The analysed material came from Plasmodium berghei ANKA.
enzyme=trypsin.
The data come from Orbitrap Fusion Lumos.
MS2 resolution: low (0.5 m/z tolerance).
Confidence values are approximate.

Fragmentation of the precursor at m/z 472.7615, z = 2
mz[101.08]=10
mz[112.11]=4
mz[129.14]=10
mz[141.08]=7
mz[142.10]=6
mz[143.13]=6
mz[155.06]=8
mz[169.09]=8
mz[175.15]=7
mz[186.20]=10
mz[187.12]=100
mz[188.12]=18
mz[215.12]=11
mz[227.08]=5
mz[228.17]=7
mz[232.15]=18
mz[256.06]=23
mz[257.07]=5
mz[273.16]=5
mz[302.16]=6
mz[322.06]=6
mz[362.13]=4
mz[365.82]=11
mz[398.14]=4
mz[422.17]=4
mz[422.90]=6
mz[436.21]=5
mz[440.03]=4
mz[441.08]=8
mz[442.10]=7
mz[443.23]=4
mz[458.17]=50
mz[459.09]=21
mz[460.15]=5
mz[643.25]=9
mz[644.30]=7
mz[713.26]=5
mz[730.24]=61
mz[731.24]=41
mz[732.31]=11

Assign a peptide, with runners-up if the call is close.
TISK[+57.0215]PEGR
Certainty: good, 90%

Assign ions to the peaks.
{"187.12": "a2", "730.24": "y6", "458.17": "y4", "459.09": "y4 iso1", "232.15": "y2", "215.12": "b2", "365.82": "y6 2+", "643.25": "y5", "441.08": "y4-NH3", "175.15": "y1", "302.16": "b3", "422.17": "y7 2+"}

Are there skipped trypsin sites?
There are none.

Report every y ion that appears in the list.
y1, y2, y4, y5, y6 and y7.

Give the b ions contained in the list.
b2 and b3.

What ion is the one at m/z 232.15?
m/z: 232.15 | Ion: y2 | Description: the last 2 residues (GR), charge 1+